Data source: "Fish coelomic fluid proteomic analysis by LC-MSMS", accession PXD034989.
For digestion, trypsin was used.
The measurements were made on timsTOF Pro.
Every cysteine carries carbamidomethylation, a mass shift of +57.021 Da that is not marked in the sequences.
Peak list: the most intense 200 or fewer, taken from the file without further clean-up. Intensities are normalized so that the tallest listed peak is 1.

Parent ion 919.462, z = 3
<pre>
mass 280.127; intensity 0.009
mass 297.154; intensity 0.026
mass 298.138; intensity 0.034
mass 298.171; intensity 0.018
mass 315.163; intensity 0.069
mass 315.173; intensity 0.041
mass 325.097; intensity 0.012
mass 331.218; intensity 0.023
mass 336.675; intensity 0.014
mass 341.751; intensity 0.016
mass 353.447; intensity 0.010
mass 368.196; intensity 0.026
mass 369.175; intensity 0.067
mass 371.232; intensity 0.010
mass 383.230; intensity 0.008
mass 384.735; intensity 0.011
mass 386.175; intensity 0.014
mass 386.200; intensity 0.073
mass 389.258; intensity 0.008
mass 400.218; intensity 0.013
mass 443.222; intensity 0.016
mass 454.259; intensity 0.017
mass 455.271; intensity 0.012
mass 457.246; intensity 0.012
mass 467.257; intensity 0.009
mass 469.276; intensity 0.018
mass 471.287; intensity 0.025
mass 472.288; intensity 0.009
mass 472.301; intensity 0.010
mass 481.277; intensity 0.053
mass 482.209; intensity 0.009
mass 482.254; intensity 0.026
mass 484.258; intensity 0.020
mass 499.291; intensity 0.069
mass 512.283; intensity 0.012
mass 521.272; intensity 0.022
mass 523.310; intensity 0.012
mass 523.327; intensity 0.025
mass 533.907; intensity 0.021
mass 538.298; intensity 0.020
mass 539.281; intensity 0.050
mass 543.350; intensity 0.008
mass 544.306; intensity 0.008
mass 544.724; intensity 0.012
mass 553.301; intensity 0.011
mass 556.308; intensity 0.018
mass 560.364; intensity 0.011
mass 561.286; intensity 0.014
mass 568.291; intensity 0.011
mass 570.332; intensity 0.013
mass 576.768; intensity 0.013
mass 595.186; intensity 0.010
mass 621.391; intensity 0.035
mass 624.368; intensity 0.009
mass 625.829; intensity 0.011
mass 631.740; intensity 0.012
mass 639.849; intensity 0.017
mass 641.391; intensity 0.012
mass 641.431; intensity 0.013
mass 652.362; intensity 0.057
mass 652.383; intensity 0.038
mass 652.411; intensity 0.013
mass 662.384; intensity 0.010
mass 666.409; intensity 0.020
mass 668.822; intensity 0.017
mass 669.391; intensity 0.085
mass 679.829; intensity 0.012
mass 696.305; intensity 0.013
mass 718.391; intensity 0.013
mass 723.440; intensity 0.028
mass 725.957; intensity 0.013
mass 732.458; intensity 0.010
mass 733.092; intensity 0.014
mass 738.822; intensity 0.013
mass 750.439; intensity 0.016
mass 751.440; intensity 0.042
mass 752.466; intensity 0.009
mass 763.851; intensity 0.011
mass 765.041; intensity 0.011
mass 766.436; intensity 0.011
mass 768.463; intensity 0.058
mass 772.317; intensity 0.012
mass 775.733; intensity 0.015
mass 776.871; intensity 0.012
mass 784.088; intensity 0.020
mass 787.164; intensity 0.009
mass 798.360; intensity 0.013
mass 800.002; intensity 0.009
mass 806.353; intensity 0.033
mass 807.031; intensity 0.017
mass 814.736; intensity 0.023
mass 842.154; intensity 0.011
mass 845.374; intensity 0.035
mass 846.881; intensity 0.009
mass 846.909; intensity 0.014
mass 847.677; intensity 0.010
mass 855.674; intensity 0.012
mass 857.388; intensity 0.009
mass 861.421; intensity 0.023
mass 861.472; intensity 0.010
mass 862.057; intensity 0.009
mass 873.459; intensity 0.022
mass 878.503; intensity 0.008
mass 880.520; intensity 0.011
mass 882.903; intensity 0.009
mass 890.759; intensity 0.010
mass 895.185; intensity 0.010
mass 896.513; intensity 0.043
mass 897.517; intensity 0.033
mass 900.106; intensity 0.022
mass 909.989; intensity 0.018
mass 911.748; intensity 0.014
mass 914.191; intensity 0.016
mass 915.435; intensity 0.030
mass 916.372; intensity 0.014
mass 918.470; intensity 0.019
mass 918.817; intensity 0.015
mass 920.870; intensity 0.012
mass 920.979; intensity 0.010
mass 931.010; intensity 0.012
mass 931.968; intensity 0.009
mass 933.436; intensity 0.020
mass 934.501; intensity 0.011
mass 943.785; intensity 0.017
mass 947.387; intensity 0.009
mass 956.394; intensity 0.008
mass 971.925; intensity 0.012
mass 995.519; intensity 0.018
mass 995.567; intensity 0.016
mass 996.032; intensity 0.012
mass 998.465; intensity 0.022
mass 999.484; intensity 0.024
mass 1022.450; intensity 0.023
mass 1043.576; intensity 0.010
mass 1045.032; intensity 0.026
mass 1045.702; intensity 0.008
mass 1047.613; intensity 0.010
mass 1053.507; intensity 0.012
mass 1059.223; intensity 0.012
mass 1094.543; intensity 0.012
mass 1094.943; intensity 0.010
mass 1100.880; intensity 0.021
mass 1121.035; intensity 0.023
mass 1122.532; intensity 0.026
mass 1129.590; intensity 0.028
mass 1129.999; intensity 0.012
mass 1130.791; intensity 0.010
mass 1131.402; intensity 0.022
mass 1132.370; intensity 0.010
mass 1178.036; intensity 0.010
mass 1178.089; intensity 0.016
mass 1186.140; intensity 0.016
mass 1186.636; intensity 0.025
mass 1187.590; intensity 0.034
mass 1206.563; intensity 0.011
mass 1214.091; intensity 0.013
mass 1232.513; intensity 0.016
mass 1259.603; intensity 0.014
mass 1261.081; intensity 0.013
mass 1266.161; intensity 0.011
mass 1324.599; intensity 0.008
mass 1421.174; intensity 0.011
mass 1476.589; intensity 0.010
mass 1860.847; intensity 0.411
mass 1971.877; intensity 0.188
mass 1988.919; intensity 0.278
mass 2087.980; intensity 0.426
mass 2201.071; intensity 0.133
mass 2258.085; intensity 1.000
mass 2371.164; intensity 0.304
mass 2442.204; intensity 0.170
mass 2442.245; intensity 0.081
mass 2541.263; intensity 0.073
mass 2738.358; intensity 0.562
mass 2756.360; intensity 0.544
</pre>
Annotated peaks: 331.218 = y2, 336.675 = y5++, 998.465 = y7, 798.360 = y12++, 846.881 = y13++, 1860.847 = y15, 1988.919 = y16, 2087.980 = y17, 2201.071 = y18, 2258.085 = y19, 2371.164 = y20, 2442.204 = y21, 814.736 = y21+++, 2541.263 = y22, 315.163 = b3, 386.200 = b4, 499.291 = b5, 556.308 = b6, 669.391 = b7, 768.463 = b8, 896.513 = b9, 1971.877 = y16-NH3, 1121.035 = y19-NH3++, 297.154 = b3-H2O, 298.138 = b3-NH3, 368.196 = b4-H2O, 369.175 = b4-NH3, 481.277 = b5-H2O, 482.254 = b5-NH3, 538.298 = b6-H2O, 539.281 = b6-NH3, 652.362 = b7-NH3, 750.439 = b8-H2O, 751.440 = b8-NH3, 878.503 = b9-H2O, 2756.360 = prec, 897.517 = b9 isotope
Assignment: QSVAIGLVQPAPATFYDYYEPDRR (confidence 99%)
Modified residues: none; Theoretical neutral mass: 2755.3606 Da; Matched intensity: 63%; Cleavages seen: 13 of 23; Residues whose order the peaks leave open: Q1-S2, P10-A11, A13-D17, E20-D22